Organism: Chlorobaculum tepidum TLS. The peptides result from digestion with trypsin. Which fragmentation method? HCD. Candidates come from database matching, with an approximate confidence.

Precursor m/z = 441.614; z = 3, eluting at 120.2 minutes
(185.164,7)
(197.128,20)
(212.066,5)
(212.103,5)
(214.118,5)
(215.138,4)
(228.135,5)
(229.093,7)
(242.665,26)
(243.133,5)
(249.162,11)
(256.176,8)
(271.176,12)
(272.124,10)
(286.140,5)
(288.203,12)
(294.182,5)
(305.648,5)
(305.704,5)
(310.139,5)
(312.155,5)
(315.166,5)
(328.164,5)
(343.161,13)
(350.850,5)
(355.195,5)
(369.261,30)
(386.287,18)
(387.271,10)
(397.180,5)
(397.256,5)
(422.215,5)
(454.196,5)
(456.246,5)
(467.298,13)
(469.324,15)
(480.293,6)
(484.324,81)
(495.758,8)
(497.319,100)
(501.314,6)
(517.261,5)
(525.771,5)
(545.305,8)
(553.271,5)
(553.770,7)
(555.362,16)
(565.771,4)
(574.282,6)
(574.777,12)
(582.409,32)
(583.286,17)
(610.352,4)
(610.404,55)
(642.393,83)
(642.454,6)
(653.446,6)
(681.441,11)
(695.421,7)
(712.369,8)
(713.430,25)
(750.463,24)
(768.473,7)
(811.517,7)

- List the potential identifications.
  RVLQLASAPVIR (confidence 99%)

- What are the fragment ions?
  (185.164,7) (unassigned)
(197.128,20) (internal PV)
(212.066,5) (unassigned)
(212.103,5) (unassigned)
(214.118,5) (unassigned)
(215.138,4) (unassigned)
(228.135,5) (unassigned)
(229.093,7) (unassigned)
(242.665,26) (y4^2)
(243.133,5) (unassigned)
(249.162,11) (b4^2)
(256.176,8) (b2)
(271.176,12) (y2-17)
(272.124,10) (unassigned)
(286.140,5) (unassigned)
(288.203,12) (y2)
(294.182,5) (unassigned)
(305.648,5) (unassigned)
(305.704,5) (b5^2)
(310.139,5) (unassigned)
(312.155,5) (unassigned)
(315.166,5) (unassigned)
(328.164,5) (unassigned)
(343.161,13) (unassigned)
(350.850,5) (unassigned)
(355.195,5) (internal SAPV)
(369.261,30) (b3)
(386.287,18) (unassigned)
(387.271,10) (y3)
(397.180,5) (unassigned)
(397.256,5) (unassigned)
(422.215,5) (unassigned)
(454.196,5) (unassigned)
(456.246,5) (unassigned)
(467.298,13) (y4-17)
(469.324,15) (a4)
(480.293,6) (b4-17)
(484.324,81) (y4)
(495.758,8) (unassigned)
(497.319,100) (b4)
(501.314,6) (unassigned)
(517.261,5) (unassigned)
(525.771,5) (unassigned)
(545.305,8) (unassigned)
(553.271,5) (unassigned)
(553.770,7) (unassigned)
(555.362,16) (y5)
(565.771,4) (unassigned)
(574.282,6) (unassigned)
(574.777,12) (unassigned)
(582.409,32) (a5)
(583.286,17) (unassigned)
(610.352,4) (unassigned)
(610.404,55) (b5)
(642.393,83) (y6)
(642.454,6) (unassigned)
(653.446,6) (a6)
(681.441,11) (b6)
(695.421,7) (y7-18)
(712.369,8) (unassigned)
(713.430,25) (y7)
(750.463,24) (b7-18)
(768.473,7) (b7)
(811.517,7) (unassigned)

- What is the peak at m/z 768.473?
  The peak at m/z 768.473 belongs to b7, i.e. the first 7 residues (RVLQLAS), charge 1+.

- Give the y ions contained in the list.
  y2, y3, y4, y5, y6 and y7.

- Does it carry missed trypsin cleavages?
  1: after R1.

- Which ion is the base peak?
  The m/z 497.319 peak is b4, meaning the first 4 residues (RVLQ), charge 1+.